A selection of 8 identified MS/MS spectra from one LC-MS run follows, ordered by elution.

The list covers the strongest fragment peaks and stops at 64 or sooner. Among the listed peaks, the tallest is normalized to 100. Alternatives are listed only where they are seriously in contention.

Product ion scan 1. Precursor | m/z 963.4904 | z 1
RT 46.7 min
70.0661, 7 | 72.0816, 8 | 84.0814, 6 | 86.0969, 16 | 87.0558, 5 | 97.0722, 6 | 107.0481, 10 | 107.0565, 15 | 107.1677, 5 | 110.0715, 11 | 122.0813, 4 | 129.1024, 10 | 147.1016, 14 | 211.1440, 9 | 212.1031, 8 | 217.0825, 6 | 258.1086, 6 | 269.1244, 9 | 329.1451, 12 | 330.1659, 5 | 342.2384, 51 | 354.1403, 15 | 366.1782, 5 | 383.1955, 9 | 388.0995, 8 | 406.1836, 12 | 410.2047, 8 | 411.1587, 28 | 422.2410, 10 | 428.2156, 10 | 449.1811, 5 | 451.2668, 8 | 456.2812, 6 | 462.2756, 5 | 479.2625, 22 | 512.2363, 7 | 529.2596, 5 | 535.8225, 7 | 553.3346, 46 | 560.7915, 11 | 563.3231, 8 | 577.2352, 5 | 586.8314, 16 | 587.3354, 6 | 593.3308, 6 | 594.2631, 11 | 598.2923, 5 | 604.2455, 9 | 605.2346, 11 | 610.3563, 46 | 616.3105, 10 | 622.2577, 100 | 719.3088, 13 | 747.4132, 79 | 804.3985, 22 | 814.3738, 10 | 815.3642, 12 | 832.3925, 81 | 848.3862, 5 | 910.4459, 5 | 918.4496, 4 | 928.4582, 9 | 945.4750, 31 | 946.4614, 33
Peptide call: SEHGPNPIL (very strong, 99%)
Molecular formula: C42H66N12O14
Mass error: +1.0 ppm
Peak labels: immonium P 70.0661, immonium L/I 86.0969, immonium N 87.0558, immonium H 110.0715, internal PI 211.1440, internal PN 212.1031, b(2) 217.0825, internal GPN 269.1244, y(3) 342.2384, b(3) 354.1403, internal GPNP 366.1782, internal HGPN 406.1836, b(4) 411.1587, internal PNPI 422.2410, y(4) 456.2812, y(5) 553.3346, y(6)-NH3 593.3308, a(6) 594.2631, b(6)-H2O 604.2455, b(6)-NH3 605.2346, y(6) 610.3563, b(6) 622.2577, b(7) 719.3088, y(7) 747.4132, a(8) 804.3985, b(8)-NH3 815.3642, b(8) 832.3925, precursor-H2O 945.4750, precursor-NH3 946.4614

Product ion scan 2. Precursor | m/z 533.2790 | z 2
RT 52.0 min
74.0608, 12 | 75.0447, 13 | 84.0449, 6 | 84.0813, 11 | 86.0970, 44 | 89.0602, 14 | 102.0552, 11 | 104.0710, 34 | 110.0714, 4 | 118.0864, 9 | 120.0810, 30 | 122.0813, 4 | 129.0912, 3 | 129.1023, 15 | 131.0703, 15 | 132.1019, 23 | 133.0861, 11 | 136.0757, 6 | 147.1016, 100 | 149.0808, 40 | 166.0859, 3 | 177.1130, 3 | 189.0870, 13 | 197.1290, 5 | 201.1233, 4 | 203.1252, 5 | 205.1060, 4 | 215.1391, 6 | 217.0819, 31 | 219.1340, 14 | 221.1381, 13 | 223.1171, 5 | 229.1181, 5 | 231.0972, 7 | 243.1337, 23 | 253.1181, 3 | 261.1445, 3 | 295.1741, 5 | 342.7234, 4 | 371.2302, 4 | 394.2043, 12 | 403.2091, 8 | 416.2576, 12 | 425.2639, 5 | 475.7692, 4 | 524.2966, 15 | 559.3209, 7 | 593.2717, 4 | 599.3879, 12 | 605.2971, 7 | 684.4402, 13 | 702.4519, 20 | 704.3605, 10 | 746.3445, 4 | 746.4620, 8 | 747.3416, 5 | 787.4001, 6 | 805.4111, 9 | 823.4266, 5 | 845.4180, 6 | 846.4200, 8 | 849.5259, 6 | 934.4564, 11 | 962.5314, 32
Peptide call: KELSM[Oxidation]VTEL (very strong, 99%)
Molecular formula: C45H80N10O17S
Mass error: +1.0 ppm
Peak labels: immonium T 74.0608, immonium E-H2O 84.0449, immonium K-NH3 84.0813, immonium L/I 86.0970, immonium E 102.0552, y(1) 132.1019, y(2)-H2O 243.1337, y(2) 261.1445, b(3) 371.2302, b(7)-H2O²⁺ 394.2043, b(7)²⁺ 403.2091, b(5) 605.2971, b(6) 704.3605, b(7)-H2O 787.4001, b(7) 805.4111, b(8) 934.4564

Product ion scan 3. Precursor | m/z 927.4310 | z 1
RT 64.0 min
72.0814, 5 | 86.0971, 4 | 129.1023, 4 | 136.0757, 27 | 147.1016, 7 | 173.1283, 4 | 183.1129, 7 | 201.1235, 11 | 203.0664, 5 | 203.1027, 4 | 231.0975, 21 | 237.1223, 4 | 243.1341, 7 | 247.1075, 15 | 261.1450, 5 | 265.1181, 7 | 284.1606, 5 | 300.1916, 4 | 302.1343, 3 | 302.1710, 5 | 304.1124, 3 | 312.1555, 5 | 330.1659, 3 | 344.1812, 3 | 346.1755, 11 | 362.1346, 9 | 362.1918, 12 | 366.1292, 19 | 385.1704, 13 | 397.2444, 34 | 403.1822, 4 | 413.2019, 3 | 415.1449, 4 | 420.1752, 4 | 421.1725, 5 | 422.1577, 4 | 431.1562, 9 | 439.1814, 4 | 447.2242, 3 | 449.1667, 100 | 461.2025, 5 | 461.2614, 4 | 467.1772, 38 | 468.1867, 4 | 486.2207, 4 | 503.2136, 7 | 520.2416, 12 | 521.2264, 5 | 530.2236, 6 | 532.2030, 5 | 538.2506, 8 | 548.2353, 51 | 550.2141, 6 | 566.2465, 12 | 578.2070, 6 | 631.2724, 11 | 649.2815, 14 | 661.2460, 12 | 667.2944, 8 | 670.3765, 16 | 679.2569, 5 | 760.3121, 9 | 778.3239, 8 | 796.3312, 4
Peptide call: SDYTVTEI (very strong, 99%)
Molecular formula: C40H62N8O17
Mass error: +0.5 ppm
Peak labels: immonium V 72.0814, immonium L/I 86.0971, immonium Y 136.0757, internal TV-CO 173.1283, internal TV-H2O 183.1129, internal TV 201.1235, b(2) 203.0664, internal TE-CO 203.1027, internal TE 231.0975, internal YT-CO 237.1223, y(2)-H2O 243.1341, internal YT-H2O 247.1075, y(2) 261.1450, internal YT 265.1181, internal TVT-H2O 284.1606, internal TVT 302.1710, internal VTE-H2O 312.1555, internal VTE 330.1659, y(3)-H2O 344.1812, y(3) 362.1918, b(3) 366.1292, a(4) 439.1814, b(4)-H2O 449.1667, y(4) 461.2614, b(4) 467.1772, a(5) 538.2506, b(5)-H2O 548.2353, b(5) 566.2465, b(6)-H2O 649.2815, b(6) 667.2944, b(7)-H2O 778.3239, b(7) 796.3312

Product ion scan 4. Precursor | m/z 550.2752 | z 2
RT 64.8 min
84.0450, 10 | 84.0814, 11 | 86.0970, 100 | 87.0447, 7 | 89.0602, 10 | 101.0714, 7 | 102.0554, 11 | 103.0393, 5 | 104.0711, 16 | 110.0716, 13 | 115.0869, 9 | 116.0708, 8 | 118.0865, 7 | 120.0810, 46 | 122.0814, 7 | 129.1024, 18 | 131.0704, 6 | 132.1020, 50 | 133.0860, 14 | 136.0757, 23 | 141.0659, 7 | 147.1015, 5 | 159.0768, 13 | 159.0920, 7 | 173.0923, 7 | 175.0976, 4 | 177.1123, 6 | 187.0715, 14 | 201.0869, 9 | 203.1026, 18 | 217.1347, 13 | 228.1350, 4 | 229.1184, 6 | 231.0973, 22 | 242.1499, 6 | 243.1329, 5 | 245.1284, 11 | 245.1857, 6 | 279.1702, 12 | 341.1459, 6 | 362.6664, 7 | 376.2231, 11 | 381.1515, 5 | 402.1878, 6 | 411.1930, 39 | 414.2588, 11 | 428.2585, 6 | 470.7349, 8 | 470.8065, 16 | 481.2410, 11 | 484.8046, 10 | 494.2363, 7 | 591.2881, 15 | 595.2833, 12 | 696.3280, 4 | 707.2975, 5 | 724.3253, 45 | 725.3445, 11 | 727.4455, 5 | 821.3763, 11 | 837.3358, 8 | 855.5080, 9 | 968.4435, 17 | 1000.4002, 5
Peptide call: TEIHNEPFL (very strong, 99%)
Molecular formula: C50H74N12O16
Mass error: +1.2 ppm
Peak labels: immonium E-H2O 84.0450, immonium L/I 86.0970, immonium E 102.0554, immonium H 110.0716, immonium F 120.0810, y(1) 132.1020, a(2) 203.1026, internal PF-CO 217.1347, b(2) 231.0973, internal EI 243.1329, internal PF 245.1284, y(2) 279.1702, internal NEP 341.1459, b(6)²⁺ 362.6664, y(3) 376.2231, internal HNE 381.1515, b(7)-H2O²⁺ 402.1878, b(7)²⁺ 411.1930, b(4) 481.2410, internal EIHN 494.2363, b(5) 595.2833, a(6) 696.3280, b(6)-NH3 707.2975, b(6) 724.3253, b(7) 821.3763, b(8) 968.4435

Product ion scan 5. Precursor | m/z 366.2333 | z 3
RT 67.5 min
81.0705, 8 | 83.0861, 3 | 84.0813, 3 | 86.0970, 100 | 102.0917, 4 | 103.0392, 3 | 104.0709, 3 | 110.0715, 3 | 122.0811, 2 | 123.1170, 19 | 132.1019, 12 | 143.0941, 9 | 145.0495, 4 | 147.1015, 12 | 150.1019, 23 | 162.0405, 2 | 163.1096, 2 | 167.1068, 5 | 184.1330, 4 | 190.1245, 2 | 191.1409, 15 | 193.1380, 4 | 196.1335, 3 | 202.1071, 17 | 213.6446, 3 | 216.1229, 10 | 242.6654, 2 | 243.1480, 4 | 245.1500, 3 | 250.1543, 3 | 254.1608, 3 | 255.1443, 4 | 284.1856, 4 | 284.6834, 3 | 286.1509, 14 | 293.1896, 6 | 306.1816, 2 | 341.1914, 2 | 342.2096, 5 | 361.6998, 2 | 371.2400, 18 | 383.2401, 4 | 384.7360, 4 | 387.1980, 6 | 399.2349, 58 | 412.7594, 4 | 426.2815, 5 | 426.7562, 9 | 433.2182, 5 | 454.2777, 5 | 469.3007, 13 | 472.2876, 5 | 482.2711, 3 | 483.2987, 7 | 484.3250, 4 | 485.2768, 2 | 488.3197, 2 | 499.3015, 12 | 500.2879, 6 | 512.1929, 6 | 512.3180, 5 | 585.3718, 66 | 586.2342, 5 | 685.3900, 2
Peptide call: RELIPRSIL (very strong, 99%)
Molecular formula: C49H89N15O13
Mass error: +1.5 ppm
Peak labels: immonium L/I 86.0970, y(1) 132.1019, internal PR 254.1608, y(5)-H2O²⁺ 284.1856, b(2) 286.1509, y(5)²⁺ 293.1896, internal PRS 341.1914, a(3) 371.2400, b(6)²⁺ 383.2401, b(3) 399.2349, b(7)²⁺ 426.7562, internal IPRS 454.2777, b(8)²⁺ 483.2987, a(4) 484.3250, y(4) 488.3197, b(4) 512.3180, y(5) 585.3718

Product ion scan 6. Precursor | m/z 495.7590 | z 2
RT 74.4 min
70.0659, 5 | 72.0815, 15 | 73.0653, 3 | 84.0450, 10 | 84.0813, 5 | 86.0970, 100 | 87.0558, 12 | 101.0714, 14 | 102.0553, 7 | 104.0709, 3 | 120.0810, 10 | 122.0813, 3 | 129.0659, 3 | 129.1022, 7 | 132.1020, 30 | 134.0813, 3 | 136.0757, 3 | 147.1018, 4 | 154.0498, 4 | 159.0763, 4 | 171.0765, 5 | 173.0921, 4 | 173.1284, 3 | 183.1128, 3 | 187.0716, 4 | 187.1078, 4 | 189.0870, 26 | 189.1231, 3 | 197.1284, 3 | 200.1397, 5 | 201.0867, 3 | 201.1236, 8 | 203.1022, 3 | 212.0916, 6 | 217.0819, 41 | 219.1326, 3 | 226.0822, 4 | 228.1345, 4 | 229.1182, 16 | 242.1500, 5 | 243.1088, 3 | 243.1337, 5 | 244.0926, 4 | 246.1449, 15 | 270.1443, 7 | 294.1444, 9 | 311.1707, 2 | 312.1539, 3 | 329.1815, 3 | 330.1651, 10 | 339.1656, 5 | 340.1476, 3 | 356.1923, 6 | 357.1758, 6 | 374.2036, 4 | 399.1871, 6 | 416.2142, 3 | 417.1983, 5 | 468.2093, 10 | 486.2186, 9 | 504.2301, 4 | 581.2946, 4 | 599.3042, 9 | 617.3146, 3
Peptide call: SELSSIQNL (very strong, 99%)
Molecular formula: C41H71N11O17
Mass error: +0.5 ppm
Peak labels: immonium E-H2O 84.0450, immonium L/I 86.0970, immonium N 87.0558, immonium Q 101.0714, immonium E 102.0553, y(1) 132.1020, internal LS-CO 173.1284, internal LS-H2O 183.1128, a(2) 189.0870, internal LS 201.1236, b(2) 217.0819, y(2)-H2O 228.1345, y(2)-NH3 229.1182, internal IQ 242.1500, internal QN 243.1088, internal EL 243.1337, y(2) 246.1449, internal SIQ-H2O 311.1707, b(3)-H2O 312.1539, internal SIQ 329.1815, b(3) 330.1651, y(3)-H2O 356.1923, y(3)-NH3 357.1758, y(3) 374.2036, b(4)-H2O 399.1871, internal SSIQ 416.2142, b(4) 417.1983, b(5)-H2O 486.2186, b(5) 504.2301, b(6)-H2O 599.3042, b(6) 617.3146

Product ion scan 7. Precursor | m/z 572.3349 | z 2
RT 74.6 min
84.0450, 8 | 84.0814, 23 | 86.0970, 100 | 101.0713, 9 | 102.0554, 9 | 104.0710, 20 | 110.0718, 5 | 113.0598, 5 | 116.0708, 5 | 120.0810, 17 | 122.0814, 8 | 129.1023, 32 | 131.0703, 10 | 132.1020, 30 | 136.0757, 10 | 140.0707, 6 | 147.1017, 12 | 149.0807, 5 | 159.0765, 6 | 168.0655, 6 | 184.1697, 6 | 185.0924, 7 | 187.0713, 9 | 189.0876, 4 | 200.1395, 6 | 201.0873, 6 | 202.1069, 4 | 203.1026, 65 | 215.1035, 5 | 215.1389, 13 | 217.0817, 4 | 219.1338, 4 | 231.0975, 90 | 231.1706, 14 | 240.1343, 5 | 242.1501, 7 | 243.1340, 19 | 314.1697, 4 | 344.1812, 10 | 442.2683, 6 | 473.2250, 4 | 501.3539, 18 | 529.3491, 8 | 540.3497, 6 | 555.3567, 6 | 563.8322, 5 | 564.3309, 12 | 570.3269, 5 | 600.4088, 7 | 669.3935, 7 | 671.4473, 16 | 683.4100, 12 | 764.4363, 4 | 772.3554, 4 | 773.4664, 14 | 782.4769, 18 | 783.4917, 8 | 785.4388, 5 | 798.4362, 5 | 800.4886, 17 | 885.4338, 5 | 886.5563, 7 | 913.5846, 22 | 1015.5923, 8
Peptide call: TELEAKLQVL (very strong, 99%)
Molecular formula: C51H90N12O17
Mass error: +0.5 ppm
Peak labels: immonium E-H2O 84.0450, immonium K-NH3 84.0814, immonium L/I 86.0970, immonium Q 101.0713, immonium E 102.0554, y(1) 132.1020, internal AK 200.1395, internal EA 201.0873, a(2) 203.1026, internal EL-CO 215.1389, b(2) 231.0975, y(2) 231.1706, internal LQ 242.1501, internal EL 243.1340, internal LEA 314.1697, b(3) 344.1812, internal LEAK 442.2683, b(4) 473.2250, y(5) 600.4088, y(6) 671.4473, y(7)-H2O 782.4769, b(7) 785.4388, y(7) 800.4886

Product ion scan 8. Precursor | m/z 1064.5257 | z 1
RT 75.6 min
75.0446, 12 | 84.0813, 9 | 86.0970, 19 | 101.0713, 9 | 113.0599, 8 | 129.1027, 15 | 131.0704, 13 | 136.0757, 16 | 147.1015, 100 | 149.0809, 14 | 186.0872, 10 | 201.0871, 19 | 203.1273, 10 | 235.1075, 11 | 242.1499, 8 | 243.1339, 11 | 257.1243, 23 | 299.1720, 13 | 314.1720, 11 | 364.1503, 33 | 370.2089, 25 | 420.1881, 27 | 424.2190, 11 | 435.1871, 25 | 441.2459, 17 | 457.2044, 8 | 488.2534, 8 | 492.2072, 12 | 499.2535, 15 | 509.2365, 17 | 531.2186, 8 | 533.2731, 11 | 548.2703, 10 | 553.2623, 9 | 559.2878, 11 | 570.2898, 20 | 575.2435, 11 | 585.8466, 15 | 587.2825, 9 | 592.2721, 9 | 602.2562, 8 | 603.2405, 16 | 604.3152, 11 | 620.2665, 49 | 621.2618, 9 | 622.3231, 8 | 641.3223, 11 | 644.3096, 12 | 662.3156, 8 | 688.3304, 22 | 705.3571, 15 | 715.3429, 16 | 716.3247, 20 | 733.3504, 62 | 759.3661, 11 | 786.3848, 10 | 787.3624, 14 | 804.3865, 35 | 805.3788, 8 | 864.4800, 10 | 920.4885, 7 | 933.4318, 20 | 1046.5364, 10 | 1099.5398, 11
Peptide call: AEYAGQLAEL (very strong, 99%)
Molecular formula: C47H73N11O17
Mass error: -0.2 ppm
Peak labels: immonium L/I 86.0970, immonium Q 101.0713, immonium Y 136.0757, b(2) 201.0871, y(2)-H2O 243.1339, internal AGQ 257.1243, internal GQL 299.1720, y(3)-H2O 314.1720, b(3) 364.1503, internal AGQL 370.2089, internal YAGQ 420.1881, b(4) 435.1871, b(5) 492.2072, a(6) 592.2721, b(6)-H2O 602.2562, b(6)-NH3 603.2405, b(6) 620.2665, a(7) 705.3571, b(7)-H2O 715.3429, b(7)-NH3 716.3247, b(7) 733.3504, b(8)-H2O 786.3848, b(8)-NH3 787.3624, b(8) 804.3865, b(9) 933.4318

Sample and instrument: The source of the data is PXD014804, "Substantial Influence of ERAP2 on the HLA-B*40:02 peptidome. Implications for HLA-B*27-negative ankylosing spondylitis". The sample was sourced from Homo sapiens. HLA class I peptides immunopurified from 1x10^9 cells with W6/32 antibody, eluted with 1% TFA, 5 kDa filtered; Reprosil C18-Aqua capillary column, 180 min 7-40% acetonitrile gradient, Q Exactive Plus data-dependent MS/MS. Digestion: none; peptides measured without protease treatment. Ion dissociation was performed by HCD.